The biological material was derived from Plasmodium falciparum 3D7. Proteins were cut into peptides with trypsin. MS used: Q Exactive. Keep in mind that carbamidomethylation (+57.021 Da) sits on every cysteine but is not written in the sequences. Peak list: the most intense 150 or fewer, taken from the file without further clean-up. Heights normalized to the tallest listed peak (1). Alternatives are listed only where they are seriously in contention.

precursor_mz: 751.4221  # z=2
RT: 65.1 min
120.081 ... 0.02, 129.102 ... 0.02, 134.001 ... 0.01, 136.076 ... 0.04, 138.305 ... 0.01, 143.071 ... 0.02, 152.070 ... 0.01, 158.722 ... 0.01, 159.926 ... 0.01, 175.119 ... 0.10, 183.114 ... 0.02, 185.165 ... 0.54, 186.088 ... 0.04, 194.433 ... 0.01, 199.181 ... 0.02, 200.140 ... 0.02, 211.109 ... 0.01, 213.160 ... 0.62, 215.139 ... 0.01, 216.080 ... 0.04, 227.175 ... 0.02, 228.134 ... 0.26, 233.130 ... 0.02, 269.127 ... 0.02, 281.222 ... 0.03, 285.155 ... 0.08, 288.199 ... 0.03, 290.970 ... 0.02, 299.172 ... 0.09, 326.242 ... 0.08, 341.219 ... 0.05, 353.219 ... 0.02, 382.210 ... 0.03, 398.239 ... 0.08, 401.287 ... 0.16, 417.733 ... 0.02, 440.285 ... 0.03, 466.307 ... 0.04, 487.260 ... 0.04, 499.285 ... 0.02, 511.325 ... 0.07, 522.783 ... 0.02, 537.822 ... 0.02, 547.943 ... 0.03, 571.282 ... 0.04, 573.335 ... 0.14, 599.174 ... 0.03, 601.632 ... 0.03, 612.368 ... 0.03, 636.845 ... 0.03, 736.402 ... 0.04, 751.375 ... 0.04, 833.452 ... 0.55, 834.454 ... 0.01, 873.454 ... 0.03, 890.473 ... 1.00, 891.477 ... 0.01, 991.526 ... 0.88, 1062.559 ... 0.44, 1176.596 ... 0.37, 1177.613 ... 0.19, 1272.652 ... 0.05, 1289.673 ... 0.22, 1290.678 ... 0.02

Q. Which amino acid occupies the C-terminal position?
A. Arginine, written R.

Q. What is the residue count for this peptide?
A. The peptide has 14 residues.

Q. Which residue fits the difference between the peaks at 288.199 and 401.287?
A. It works out to 113.088, which fits leucine or isoleucine (L/I) (residue mass 113.084).

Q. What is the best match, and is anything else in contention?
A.
1) VIINATGPYGDIIR, probability 99%

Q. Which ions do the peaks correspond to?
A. y8 890.473, y9 991.526, b2 213.160, y7 833.452, a2 185.165, y10 1062.559, y11 1176.596, int. IN 228.134, y12 1289.673, y3 401.287, y5 573.335, y1 175.119, int. INA 299.172, b3 326.242, b5 511.325, y12-NH3 1272.652, int. IIN 341.219, int. NA 186.088, immonium Y 136.076, y9-H2O++ 487.260, y6 736.402, y8-NH3 873.454, b4 440.285, b6 612.368, y12-NH3++ 636.845, y2 288.199, y10-H2O++ 522.783, y4-NH3 499.285, int. IN-CO 200.140, y12 isotope 1290.678, int. II 227.175, int. II-CO 199.181, y8 isotope 891.477, y7 isotope 834.454

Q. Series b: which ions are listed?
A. b2, b3, b4, b5 and b6.

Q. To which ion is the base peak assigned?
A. The annotation at m/z 890.473 is y8, which stands for the last 8 residues (GPYGDIIR), charge 1+.